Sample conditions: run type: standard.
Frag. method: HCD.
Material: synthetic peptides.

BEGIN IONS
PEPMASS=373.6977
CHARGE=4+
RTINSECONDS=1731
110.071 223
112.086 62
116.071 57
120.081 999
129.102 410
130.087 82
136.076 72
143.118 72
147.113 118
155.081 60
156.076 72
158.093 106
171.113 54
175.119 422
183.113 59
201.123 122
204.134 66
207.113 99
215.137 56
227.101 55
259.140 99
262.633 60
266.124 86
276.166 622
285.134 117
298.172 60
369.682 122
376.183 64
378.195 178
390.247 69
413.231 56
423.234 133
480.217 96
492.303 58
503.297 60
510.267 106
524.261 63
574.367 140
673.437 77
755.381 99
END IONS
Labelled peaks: 175.119 = y1, 423.234 = y3, 510.267 = y4, 276.166 = b2, 413.231 = b3, 755.381 = b6, 378.195 = b6++, 158.093 = y1-NH3, 259.140 = b2-NH3, 524.261 = b4-NH3, 262.633 = b4-NH3++, 369.682 = b6-NH3++, 266.124 = internal HQ, 285.134 = internal FH, 480.217 = internal HQVD, 110.071 = immonium H, 112.086 = immonium R-NH3, 120.081 = immonium F
Shortlist:
  KFHQVDINSFTR (secure, 99%)
Monoisotopic mass: 1490.7630 Da
Cleavages seen: 6 of 11
Order not fixed by the main ion series: K1-F2, Q4-D6, I7-N8, F10-T11